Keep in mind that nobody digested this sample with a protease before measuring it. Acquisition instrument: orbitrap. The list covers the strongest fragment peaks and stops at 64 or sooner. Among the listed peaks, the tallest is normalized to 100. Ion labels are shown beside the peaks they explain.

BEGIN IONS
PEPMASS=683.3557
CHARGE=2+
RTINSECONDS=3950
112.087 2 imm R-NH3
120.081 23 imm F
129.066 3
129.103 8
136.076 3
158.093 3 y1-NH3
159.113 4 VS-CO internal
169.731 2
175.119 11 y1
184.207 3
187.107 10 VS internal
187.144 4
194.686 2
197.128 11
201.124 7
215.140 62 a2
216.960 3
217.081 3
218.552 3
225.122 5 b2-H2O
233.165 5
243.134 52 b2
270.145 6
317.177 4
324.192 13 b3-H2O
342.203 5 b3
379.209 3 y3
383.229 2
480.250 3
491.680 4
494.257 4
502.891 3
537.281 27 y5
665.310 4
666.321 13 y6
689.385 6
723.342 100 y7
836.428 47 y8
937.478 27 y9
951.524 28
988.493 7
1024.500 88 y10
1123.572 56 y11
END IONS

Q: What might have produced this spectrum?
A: EIVSTLGEGTFGR (firm)

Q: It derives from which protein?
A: Dual specificity protein kinase CLK2 (CLK2, P49760), residues 164 to 176.

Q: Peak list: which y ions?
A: y1, y3, y5, y6, y7, y8, y9, y10 and y11.

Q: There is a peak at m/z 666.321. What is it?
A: Assignment for m/z 666.321: y6, i.e. the last 6 residues (EGTFGR), charge 1+.